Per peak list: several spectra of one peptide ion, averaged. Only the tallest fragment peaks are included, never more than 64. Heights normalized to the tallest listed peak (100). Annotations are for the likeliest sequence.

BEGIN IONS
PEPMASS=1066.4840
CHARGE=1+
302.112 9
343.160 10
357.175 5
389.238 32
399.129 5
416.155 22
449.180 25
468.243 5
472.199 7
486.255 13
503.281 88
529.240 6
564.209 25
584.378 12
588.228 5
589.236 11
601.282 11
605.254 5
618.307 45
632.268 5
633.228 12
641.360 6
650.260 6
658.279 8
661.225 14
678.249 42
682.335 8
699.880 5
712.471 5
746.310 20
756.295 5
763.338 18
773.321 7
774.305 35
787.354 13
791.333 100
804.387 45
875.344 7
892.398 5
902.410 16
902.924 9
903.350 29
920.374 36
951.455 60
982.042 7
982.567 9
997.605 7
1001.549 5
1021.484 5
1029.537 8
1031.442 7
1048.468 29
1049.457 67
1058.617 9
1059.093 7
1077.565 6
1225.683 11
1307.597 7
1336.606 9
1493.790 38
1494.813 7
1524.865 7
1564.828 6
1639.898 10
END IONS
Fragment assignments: 302.112 internal WD, 343.160 internal DNL, 357.175 internal NLE, 389.238 y3, 416.155 internal WDN, 449.180 b3, 472.199 internal DNLE, 486.255 y4-NH3, 503.281 y4, 529.240 internal WDNL, 564.209 b4, 601.282 y5-NH3, 618.307 y5, 650.260 a5, 661.225 b5-NH3, 678.249 b5, 763.338 a6, 773.321 b6-H2O, 774.305 b6-NH3, 787.354 y6-NH3, 791.333 b6, 804.387 y6, 903.350 b7-NH3, 920.374 b7, 951.455 y7, 1048.468 parent-H2O, 1049.457 parent-NH3
Top hit: DFWDNLEK
Probability correct: 99%
Modifications: none
Molecular formula: C49H67N11O16
Calculated mass: 1065.4767 Da
Bonds covered: 7 of 7
Stretches of unproven order: none

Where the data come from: Sample source (organism): Mus musculus. Peptide fragmentation: HCD.